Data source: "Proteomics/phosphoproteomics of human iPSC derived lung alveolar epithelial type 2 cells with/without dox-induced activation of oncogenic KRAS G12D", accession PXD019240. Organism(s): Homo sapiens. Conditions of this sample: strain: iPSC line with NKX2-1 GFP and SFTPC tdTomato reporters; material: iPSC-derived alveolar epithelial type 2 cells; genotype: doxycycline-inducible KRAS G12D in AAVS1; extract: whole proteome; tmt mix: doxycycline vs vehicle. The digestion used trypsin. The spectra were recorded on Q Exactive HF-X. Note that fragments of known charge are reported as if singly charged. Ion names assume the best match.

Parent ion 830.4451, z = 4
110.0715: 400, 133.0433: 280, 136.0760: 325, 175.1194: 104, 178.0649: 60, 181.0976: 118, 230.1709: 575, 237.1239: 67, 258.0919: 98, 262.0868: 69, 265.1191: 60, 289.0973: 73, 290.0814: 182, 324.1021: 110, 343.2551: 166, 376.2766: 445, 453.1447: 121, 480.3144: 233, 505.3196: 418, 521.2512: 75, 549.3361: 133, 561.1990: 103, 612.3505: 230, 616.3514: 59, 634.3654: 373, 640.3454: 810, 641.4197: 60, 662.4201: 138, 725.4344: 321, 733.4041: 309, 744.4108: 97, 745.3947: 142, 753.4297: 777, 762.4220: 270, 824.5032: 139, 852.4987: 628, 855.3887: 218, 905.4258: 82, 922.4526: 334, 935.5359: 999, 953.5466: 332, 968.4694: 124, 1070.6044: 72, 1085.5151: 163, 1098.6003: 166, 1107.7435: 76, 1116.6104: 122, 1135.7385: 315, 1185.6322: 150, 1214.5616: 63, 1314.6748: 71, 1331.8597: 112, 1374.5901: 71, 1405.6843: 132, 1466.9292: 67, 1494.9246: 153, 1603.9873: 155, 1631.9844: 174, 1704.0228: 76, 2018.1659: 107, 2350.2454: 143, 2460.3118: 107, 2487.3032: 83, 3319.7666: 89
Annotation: 175.1194 [y1 +R]; 521.2512 [y4 +MNT]; 733.4041 [y6 +VI]; 343.2551 [b1 +[TMT6plex]-L]; 641.4197 [b4 +QGL]; 1135.7385 [b6 +HK[TMT6plex]]; 1331.8597 [b8 +PV]; 1494.9246 [b9 +Y]; 1631.9844 [b10 +H]; 2018.1659 [b14]; 2350.2454 [b17 +C[Carbamidomethyl]GD]; 2487.3032 [b18 +H]; 1107.7435 [a6]; 1466.9292 [a9]; 1603.9873 [a10]; 110.0715 [immonium H]; 133.0433 [immonium C(cam)]; 136.0760 [immonium Y]; 230.1709 [tag ion]
Possible peptides:
  [TMT6plex]-LQGLHK[TMT6plex]PVYHALSDC[Carbamidomethyl]GDHVVIMNTR, probability 99%
Elemental formula: C140[13C]8H238N40[15N]2O40S2
Mass error: -0.5 ppm
Matched intensity: 28%
Taxon: Homo sapiens
Order not shown by the fragments: Q2-L4, H5-K6, P7-V8, A11-D14, C15-D17, V20-I21, M22-T24